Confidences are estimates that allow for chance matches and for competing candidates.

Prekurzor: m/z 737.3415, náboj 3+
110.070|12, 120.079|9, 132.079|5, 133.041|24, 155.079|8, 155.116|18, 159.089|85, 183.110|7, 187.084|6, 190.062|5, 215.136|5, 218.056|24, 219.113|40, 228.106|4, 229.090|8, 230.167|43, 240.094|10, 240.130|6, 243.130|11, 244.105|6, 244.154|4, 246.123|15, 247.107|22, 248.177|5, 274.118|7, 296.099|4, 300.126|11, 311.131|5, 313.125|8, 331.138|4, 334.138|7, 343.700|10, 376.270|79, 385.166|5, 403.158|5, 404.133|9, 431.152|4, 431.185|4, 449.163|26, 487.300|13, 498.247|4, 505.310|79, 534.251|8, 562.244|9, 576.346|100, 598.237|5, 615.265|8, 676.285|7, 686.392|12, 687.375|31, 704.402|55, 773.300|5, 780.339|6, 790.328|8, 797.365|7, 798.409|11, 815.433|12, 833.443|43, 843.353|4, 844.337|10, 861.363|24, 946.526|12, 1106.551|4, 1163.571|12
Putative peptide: M[+15.9949]VSDINNAWGC[+57.0215]LEQAEK[+229.1629], probability 99%
Modifications: oxidation on M1, carbamidomethylation on C11 and a TMT 6/10/11-plex tag on K17 | Molecular formula: C90[13C]4H149N24[15N]O32S2 | Calculated monoisotopic mass: 2209.0346 Da | Error: -14.5 ppm | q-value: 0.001 | Organism: Mus musculus | Precursor neutral mass: 2209.003 Da
Fragment assignments:
110.070|12 unassigned, 120.079|9 unassigned, 132.079|5 unassigned, 133.041|24 C(cam) immonium, 155.079|8 unassigned, 155.116|18 unassigned, 159.089|85 W immonium, 183.110|7 b2-CH4SO, 187.084|6 unassigned, 190.062|5 internal-GC[+57.0215]-CO, 215.136|5 internal-LE-CO, 218.056|24 internal-GC[+57.0215], 219.113|40 a2, 228.106|4 unassigned, 229.090|8 internal-NN, 230.167|43 cleaved tag, 240.094|10 unassigned, 240.130|6 unassigned, 243.130|11 internal-LE, 244.105|6 internal-WG, 244.154|4 y2-H2O++, 246.123|15 internal-C[+57.0215]L-CO, 247.107|22 b2, 248.177|5 unassigned, 274.118|7 internal-C[+57.0215]L, 296.099|4 unassigned, 300.126|11 internal-NNA, 311.131|5 unassigned, 313.125|8 unassigned, 331.138|4 internal-GC[+57.0215]L, 334.138|7 b3, 343.700|10 y4-H2O++, 376.270|79 y1, 385.166|5 b4-CH4SO, 403.158|5 internal-C[+57.0215]LE, 404.133|9 internal-WGC[+57.0215], 431.152|4 b4-H2O, 431.185|4 unassigned, 449.163|26 b4, 487.300|13 y2-H2O, 498.247|4 b5-CH4SO, 505.310|79 y2, 534.251|8 a5, 562.244|9 b5, 576.346|100 y3, 598.237|5 unassigned, 615.265|8 unassigned, 676.285|7 b6, 686.392|12 y4-H2O, 687.375|31 y4-NH3, 704.402|55 y4, 773.300|5 b7-NH3, 780.339|6 unassigned, 790.328|8 b7, 797.365|7 b8-CH4SO, 798.409|11 unassigned, 815.433|12 y5-H2O, 833.443|43 y5, 843.353|4 b8-H2O, 844.337|10 b8-NH3, 861.363|24 b8, 946.526|12 y6, 1106.551|4 y7, 1163.571|12 y8

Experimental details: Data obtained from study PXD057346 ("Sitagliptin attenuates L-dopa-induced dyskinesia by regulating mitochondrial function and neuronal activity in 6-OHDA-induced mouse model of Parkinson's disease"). The specimen is from Mus musculus. Sample details: run type: fraction series; material: striatum; mixed conditions: vehicle + L-dopa and sitagliptin + L-dopa; fraction: fraction 11. The enzyme used for digestion was trypsin. Spectra were acquired by HCD fragmentation; the instrument was Orbitrap Exploris 240.